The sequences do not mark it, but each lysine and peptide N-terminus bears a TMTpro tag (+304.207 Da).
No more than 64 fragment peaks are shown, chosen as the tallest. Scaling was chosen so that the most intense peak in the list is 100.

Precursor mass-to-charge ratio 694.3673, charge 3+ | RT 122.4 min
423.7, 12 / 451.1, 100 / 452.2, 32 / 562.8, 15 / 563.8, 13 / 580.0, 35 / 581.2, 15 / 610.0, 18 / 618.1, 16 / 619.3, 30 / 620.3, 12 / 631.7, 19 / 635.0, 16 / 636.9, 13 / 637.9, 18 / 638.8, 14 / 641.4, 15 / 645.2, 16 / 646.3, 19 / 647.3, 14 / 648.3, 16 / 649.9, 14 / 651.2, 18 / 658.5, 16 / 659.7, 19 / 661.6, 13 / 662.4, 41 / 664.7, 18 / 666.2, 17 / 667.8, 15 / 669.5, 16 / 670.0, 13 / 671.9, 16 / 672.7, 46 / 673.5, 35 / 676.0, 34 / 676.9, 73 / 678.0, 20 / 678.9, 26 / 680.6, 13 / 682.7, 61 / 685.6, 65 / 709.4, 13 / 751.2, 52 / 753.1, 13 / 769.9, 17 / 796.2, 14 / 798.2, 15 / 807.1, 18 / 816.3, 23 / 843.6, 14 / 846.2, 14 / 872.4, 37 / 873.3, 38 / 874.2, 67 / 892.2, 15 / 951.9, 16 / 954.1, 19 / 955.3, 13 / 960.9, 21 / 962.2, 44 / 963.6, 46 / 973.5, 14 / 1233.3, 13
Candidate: WSGPLQFDHEEK [95%]
Formula: C83[13C]14H143N19[15N]4O27
Calculated mass: 2080.0875 Da
Share of listed intensity explained: 17%
Measured neutral mass: 2080.080 Da
Order taken from the database: S2-L5, F7-H9
Ion assignments:
451.1  y1 +K
709.4  y3 +EE
619.3  y7^2
796.2  y11^2
973.5  b6
751.2  b10^2
807.1  b11-H2O^2
452.2  y1 13C

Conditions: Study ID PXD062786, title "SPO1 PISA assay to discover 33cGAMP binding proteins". Taxon: Bacillus phage SPO1. Sample details: material: phage-infected cell lysate; extract: soluble protein after heat treatment (PISA); multiplexed conditions: buffer control, 3′3′-cGAMP 200 µM, 3′3′-cGG 200 µM; heat gradient 48–58 °C. Proteolysis: trypsin. Run on Orbitrap Eclipse, fragmented with CID. Low-resolution MS/MS; allow 0.5 m/z on fragment masses.